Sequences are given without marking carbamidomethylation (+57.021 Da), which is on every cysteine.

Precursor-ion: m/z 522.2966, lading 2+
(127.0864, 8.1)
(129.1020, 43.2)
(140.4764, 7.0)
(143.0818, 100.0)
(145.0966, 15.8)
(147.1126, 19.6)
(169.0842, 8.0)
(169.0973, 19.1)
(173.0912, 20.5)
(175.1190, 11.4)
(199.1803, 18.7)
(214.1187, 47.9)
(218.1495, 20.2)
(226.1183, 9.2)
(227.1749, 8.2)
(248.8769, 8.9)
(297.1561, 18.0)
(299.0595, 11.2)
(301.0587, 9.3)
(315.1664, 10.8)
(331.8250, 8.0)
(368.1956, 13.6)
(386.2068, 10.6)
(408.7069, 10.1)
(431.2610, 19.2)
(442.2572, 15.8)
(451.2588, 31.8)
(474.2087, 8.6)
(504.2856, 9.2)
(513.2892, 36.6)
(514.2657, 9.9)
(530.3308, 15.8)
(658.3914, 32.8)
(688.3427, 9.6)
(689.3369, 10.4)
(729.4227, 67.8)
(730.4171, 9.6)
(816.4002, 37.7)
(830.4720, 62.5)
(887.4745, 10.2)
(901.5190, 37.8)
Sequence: AAATAQVNVAK, 99%
Modified residues: none; Elemental formula: C44H78N14O15; Calculated mass: 1042.5771 Da; Matched intensity: 74%; Backbone bonds with an ion: 8 of 10; Precursor neutral mass: 1042.579 Da
Peak identities: {"y1-H2O": 129.1020, "b2": 143.0818, "internal AT-CO": 145.0966, "y1": 147.1126, "internal AT": 173.0912, "b3": 214.1187, "y2": 218.1495, "b4-H2O": 297.1561, "b4": 315.1664, "b5-H2O": 368.1956, "b5": 386.2068, "y4": 431.2610, "y9-H2O(2+)": 442.2572, "y9(2+)": 451.2588, "parent-H2O(2+)": 513.2892, "b6": 514.2657, "y5": 530.3308, "y6": 658.3914, "y7": 729.4227, "y8": 830.4720, "y9": 901.5190}

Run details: The specimen is from Dictyostelium discoideum. Sample conditions: strain: AX3; genotype: wild type; treatment: immunoprecipitation with anti-O-Ser-fucose antibody; extract: anti-FOS immunoprecipitate. Cleavage enzyme: trypsin. Spectra from Q Exactive Plus, fragmentation method HCD.